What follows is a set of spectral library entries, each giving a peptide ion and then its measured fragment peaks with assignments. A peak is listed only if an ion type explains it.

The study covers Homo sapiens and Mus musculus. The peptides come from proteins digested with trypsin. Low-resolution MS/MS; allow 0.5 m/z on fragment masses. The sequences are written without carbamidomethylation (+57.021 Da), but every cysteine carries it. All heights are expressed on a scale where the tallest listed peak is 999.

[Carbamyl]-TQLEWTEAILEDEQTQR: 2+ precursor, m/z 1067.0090
-----
404.3: 163 (y3)
514.3: 43 (y4-H2O)
515.3: 132 (b4)
532.4: 142 (y4)
643.5: 70 (y5-H2O)
661.4: 184 (y5)
701.3: 202 (b5)
758.3: 138 (y6-H2O)
776.4: 785 (y6)
777.4: 178 (y6 M+1)
802.6: 70 (b6)
887.5: 178 (y7-H2O)
905.5: 863 (y7)
906.4: 267 (y7 M+1)
913.5: 345 (b7-H2O)
931.5: 117 (b7)
932.5: 69 (b7 M+1)
1002.6: 664 (b8)
1003.5: 203 (b8 M+1)
1018.6: 875 (y8)
1019.6: 401 (y8 M+1)
1115.6: 999 (b9)
1116.7: 374 (b9 M+1)
1131.6: 271 (y9)
1132.7: 104 (y9 M+1)
1184.6: 80 (y10-H2O)
1202.8: 290 (y10)
1203.7: 94 (y10 M+1)
1228.7: 606 (b10)
1229.7: 249 (b10 M+1)
1331.7: 42 (y11)
1357.8: 230 (b11)
1432.8: 138 (y12)
1433.8: 59 (y12 M+1)
1472.8: 42 (b12)
1473.8: 42 (b12 M+1)
1601.9: 155 (b13)
1602.9: 81 (b13 M+1)
1618.9: 58 (y13)
1620.0: 61 (y13 M+1)
-----
Confidence in the match: 90%